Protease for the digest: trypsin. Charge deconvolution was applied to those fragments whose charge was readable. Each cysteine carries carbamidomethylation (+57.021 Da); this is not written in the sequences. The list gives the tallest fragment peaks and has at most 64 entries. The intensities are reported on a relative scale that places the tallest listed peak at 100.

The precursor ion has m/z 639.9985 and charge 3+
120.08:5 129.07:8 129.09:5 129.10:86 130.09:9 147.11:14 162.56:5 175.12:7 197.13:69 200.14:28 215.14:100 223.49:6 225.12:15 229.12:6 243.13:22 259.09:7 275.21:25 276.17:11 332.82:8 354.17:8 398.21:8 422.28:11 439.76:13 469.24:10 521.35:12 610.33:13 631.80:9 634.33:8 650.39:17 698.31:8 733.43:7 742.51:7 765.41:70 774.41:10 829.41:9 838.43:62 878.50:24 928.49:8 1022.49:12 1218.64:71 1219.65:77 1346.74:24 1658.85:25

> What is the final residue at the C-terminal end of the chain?
Lysine [K].

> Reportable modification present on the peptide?
The answer is yes: deamidation on N8.

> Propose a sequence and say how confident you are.
EIEEAKPN(deam)GALDEVFKK (high)

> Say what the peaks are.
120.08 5 Imm-F
129.07 8 internal GA
129.09 5 ?
129.10 86 y1-H2O
130.09 9 y1-NH3
147.11 14 y1
162.56 5 ?
175.12 7 ?
197.13 69 ?
200.14 28 internal AK
215.14 100 a2
223.49 6 ?
225.12 15 b2-H2O
229.12 6 internal LD
243.13 22 b2
259.09 7 internal EE
275.21 25 y2
276.17 11 internal FK
332.82 8 ?
354.17 8 b3-H2O
398.21 8 ?
422.28 11 y3
439.76 13 y7 2+
469.24 10 ?
521.35 12 y4
610.33 13 ?
631.80 9 ?
634.33 8 p-NH3 3+
650.39 17 y5
698.31 8 ?
733.43 7 ?
742.51 7 ?
765.41 70 y6
774.41 10 ?
829.41 9 y15-H2O 2+
838.43 62 y15 2+
878.50 24 y7
928.49 8 ?
1022.49 12 b10-H2O
1218.64 71 y11
1219.65 77 ?
1346.74 24 y12
1658.85 25 y15-NH3

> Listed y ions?
y1, y2, y3, y4, y5, y6, y7, y11, y12 and y15.

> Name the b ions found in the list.
b2.

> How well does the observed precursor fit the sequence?
The theoretical value, m/z 639.9983, yields a relative error of +0.3 ppm.